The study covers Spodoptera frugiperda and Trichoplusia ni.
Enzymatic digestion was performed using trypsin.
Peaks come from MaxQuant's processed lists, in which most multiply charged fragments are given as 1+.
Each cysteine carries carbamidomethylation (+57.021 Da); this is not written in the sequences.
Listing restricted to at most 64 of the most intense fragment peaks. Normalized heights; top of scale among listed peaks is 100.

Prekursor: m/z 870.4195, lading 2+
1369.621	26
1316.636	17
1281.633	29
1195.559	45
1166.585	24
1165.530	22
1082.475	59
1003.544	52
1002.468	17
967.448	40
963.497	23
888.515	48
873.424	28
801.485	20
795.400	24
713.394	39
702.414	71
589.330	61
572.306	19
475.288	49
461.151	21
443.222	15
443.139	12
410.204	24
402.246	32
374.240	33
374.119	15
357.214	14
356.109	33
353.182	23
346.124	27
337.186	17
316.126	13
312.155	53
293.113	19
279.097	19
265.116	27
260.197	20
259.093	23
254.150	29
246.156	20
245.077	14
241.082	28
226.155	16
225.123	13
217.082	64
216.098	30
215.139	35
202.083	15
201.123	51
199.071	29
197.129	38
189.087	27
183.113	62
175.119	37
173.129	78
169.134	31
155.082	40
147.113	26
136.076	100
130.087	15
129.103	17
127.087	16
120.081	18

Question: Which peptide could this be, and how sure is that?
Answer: LSEEDYDSVLNTNLK, firm, 99%

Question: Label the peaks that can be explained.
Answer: y1 (147.113); y2 (260.197); y3 (374.240); y4 (475.288); y5 (589.330); y6 (702.414); y7 (801.485); y8 (888.515); y9 (1003.544); y11 (1281.633); b2 (201.123); y1-18 (129.103); y1-17 (130.087); y3-17 (357.214); y5-17 (572.306); b2-18 (183.113); b3-18 (312.155); a2 (173.129); internal-SE-28 (189.087); internal-SE-18 (199.071); internal-NT (216.098); internal-SE (217.082); internal-EE-18 (241.082); internal-ED (245.077); internal-EE (259.093); internal-DY (279.097); internal-SEE (346.124); internal-EED-18 (356.109); internal-EED (374.119); internal-LNTN (443.222); internal-SEED (461.151); Y immonium (136.076)

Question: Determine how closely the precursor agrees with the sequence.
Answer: The calculated m/z comes out at 870.4203, for an error of -1.0 ppm.

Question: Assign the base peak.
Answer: The peak at m/z 136.076 belongs to Y immonium, i.e. the immonium ion of tyrosine.

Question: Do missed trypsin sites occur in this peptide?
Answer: None present.